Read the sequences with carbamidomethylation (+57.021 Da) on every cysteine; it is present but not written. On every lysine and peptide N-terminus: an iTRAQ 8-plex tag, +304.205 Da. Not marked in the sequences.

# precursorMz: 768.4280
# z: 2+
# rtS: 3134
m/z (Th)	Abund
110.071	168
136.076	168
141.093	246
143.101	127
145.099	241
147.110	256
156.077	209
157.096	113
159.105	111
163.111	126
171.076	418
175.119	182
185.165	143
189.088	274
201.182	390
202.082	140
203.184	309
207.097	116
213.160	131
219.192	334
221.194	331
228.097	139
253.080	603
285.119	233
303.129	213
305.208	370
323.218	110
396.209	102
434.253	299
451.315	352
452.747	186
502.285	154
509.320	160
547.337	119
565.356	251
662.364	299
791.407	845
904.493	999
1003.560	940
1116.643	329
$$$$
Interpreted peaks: 207.097 [y2]; 434.253 [b1]; 547.337 [b2]; 662.364 [b3]; 791.407 [b4]; 904.493 [b5]; 1003.560 [b6]; 1116.643 [b7]; 189.088 [y2-18]; 303.129 [y4-18]; 202.082 [GGS internal]
Likeliest peptide: EIDEIVLVGGST
Conf.: 99%
Competing matches: -
Modifications: only the fixed ones | Formula: C60[13C]7H114N15[15N]O24 | Calculated mass: 1534.8397 Da | Precursor mass error: +1.1 ppm | Bonds covered: 8 of 11 | Neutral mass: 1534.841 Da | Cleavage: one end was not made by the enzyme

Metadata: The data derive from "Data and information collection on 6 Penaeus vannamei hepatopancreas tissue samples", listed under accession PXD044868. Material from Penaeus vannamei was analysed. Sample conditions: material: hepatopancreas; treatment: white spot syndrome virus infection; time: 12 h post infection. Proteins were proteolysed with trypsin. Mass spectrometer used: Q Exactive HF.